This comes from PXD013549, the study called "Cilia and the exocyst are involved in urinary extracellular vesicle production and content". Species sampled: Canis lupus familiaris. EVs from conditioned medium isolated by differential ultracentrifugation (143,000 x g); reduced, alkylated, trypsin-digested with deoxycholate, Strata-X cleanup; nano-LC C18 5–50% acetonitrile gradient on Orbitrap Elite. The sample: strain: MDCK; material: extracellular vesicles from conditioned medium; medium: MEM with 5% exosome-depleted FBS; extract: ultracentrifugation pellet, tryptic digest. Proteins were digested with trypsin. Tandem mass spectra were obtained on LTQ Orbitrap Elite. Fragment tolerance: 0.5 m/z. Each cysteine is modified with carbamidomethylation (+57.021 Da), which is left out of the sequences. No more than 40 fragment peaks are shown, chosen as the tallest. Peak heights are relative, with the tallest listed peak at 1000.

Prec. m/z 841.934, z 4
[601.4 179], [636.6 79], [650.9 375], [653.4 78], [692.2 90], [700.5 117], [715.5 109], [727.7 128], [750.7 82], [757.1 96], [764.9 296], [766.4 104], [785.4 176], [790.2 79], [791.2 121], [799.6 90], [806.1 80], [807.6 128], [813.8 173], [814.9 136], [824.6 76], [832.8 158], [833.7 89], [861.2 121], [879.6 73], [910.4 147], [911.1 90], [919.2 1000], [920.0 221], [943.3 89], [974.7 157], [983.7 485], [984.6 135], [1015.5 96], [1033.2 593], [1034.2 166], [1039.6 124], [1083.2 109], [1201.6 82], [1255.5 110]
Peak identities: y7 785.4 | y9 1015.5 | y17 2+ 919.2 | y18 2+ 983.7 | y19 2+ 1033.2 | b6 715.5 | b8 943.3 | b10 1201.6 | b10 2+ 601.4 | b11 2+ 650.9 | b12 2+ 700.5 | b13 2+ 764.9 | b19 3+ 727.7 | y15 2+ or b14 2+ 813.8
Candidates, best first:
1. TEEQRAEVEEVVEPLPSEKVAETPAEELVK (90%)
Formula: C145H238N36O55
Order not fixed by the main ion series: T1-A6, E7-V8, P14-K19, V20-A21, E22-T23, P24-K30